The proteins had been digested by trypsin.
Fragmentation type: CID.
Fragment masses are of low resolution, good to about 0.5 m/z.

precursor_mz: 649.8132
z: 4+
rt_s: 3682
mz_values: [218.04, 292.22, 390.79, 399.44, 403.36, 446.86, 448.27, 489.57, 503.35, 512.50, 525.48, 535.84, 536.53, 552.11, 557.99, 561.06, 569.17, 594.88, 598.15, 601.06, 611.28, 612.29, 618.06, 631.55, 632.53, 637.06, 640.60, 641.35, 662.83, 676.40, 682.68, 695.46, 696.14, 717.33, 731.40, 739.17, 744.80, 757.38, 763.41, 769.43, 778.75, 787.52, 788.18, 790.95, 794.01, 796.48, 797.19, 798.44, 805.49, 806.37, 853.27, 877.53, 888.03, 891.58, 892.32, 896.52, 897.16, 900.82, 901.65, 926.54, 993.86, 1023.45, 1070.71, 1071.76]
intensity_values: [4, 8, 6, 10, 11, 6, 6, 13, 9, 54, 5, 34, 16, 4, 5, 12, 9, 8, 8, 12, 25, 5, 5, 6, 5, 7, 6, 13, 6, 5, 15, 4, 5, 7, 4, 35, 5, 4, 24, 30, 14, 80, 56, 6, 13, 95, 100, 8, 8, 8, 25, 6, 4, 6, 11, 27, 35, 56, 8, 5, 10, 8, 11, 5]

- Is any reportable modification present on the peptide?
  Negative.

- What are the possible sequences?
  {"YKPTWESIDSRPIPEWYDDAK": 0.99}

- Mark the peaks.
  218.04 (y2) | 448.27 (y4) | 611.28 (y5) | 797.19 (y6) | 399.44 (y6++) | 1023.45 (y8) | 512.50 (y8++) | 695.46 (y11++) | 739.17 (y12++) | 796.48 (y13++) | 853.27 (y14++) | 896.52 (y15++) | 598.15 (y15+++) | 769.43 (y19+++) | 292.22 (b2) | 676.40 (b5) | 805.49 (b6) | 403.36 (b6++) | 892.32 (b7) | 446.86 (b7++) | 503.35 (b8++) | 561.06 (b9++) | 682.68 (b11++) | 787.52 (b13++) | 900.82 (b15++) | 993.86 (b16++) | 794.01 (b19+++) | 569.17 (y14+++ or y9++) | 612.29 (y5 M+1)

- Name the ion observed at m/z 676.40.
  The peak at m/z 676.40 is assigned to b5, which represents the first 5 residues (YKPTW), charge 1+.

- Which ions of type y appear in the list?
  y2, y4, y5, y6, y8, y11, y12, y13, y14, y15 and y19.

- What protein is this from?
  alpha-L-fucosidase (CGI_10007636, K1QK28), residues 28 to 48; the same sequence is also encoded elsewhere (other genes: 1).